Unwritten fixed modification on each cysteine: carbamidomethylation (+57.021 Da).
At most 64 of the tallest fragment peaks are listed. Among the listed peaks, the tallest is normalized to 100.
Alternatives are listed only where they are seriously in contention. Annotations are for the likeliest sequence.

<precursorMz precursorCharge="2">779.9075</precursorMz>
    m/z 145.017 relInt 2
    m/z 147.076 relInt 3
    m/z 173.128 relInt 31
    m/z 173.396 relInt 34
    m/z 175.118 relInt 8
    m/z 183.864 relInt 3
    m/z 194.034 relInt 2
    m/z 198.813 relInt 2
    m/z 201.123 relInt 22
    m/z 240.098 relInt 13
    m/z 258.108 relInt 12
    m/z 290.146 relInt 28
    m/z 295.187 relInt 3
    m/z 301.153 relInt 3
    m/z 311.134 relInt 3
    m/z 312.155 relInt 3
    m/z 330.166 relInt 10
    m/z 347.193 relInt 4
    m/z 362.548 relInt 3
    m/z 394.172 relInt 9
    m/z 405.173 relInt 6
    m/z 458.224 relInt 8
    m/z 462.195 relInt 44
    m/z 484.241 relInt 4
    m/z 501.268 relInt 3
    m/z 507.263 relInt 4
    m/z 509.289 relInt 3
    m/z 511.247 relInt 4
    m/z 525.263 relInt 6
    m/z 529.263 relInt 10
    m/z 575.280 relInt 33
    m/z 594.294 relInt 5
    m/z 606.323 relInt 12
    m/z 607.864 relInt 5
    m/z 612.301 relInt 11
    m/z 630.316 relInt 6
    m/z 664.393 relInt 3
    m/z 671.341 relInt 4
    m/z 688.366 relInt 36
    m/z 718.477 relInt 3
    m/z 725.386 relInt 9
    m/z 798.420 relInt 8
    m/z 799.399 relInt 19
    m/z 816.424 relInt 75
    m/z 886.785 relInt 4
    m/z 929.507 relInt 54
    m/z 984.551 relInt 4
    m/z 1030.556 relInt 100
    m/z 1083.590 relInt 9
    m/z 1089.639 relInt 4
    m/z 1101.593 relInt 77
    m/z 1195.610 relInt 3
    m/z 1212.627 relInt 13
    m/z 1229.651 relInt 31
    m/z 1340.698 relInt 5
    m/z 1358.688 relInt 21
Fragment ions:
- 173.128: a(2)
- 175.118: y(1)
- 201.123: b(2)
- 240.098: internal EQ-H2O
- 258.108: internal EQ
- 290.146: y(2)
- 301.153: internal QAT
- 312.155: b(3)-H2O
- 330.166: b(3)
- 405.173: y(3)
- 458.224: b(4)
- 462.195: y(4)
- 501.268: a(5)
- 507.263: y(9)-NH3++
- 511.247: b(5)-H2O
- 529.263: b(5)
- 575.280: y(5)
- 606.323: y(11)-H2O++
- 612.301: b(6)-H2O
- 630.316: b(6)
- 671.341: y(6)-NH3
- 688.366: y(6)
- 725.386: b(7)-H2O
- 798.420: y(7)-H2O
- 799.399: y(7)-NH3
- 816.424: y(7)
- 929.507: y(8)
- 1030.556: y(9)
- 1083.590: y(10)-H2O
- 1101.593: y(10)
- 1212.627: y(11)-NH3
- 1229.651: y(11)
- 1340.698: y(12)-H2O
- 1358.688: y(12)
Proposed peptide: SLEQATIQLLGDDR
Assignment confidence: firm
Competing matches: n/a
Formula: C65H111N19O25; Theoretical neutral mass: 1557.7999 Da; Precursor error: +0.4 ppm; Matched intensity: 87%; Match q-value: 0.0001; Protein: Glutamine synthetase (glnA3, A0A0D8FSF7); Residues: 360-373; Organism: Ferrimicrobium acidiphilum; Observed mass: 1557.800 Da

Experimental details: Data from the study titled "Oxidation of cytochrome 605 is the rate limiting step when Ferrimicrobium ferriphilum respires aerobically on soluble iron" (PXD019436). Taxon: Ferrimicrobium acidiphilum DSM 19497. The digest was prepared with trypsin. Instrument = Orbitrap Fusion; fragmentation = HCD.